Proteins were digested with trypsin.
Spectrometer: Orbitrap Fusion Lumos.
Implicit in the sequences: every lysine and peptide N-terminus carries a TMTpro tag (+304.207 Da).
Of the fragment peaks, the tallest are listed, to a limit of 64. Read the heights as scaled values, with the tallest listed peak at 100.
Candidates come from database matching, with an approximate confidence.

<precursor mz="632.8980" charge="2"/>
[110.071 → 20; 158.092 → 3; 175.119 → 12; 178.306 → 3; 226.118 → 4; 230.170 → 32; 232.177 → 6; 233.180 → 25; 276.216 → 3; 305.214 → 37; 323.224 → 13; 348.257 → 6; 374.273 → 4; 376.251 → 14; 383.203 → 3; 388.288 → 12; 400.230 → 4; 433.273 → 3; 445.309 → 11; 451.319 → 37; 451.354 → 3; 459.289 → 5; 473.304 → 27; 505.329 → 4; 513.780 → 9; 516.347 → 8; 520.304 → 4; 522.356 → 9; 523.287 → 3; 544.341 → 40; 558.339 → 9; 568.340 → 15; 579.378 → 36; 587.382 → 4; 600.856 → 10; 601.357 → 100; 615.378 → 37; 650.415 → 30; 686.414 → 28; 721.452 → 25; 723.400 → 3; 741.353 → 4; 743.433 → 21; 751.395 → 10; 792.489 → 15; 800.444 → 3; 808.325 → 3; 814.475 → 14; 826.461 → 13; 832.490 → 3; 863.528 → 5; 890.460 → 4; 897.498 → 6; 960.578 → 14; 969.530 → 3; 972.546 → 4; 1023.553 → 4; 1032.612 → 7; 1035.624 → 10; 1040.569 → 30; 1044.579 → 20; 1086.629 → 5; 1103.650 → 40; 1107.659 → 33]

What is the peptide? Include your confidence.
PAAAAGAK [almost certain]

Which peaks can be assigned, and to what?
305.214 = whole tag | 374.273 = a1 | 445.309 = a2 | 451.319 = y1 | 473.304 = b2 | 505.329 = y2-NH3 | 516.347 = a3 | 522.356 = y2 | 544.341 = b3 | 579.378 = y3 | 587.382 = a4 | 615.378 = b4 | 650.415 = y4 | 686.414 = b5 | 721.452 = y5 | 743.433 = b6 | 792.489 = y6 | 814.475 = b7 | 863.528 = y7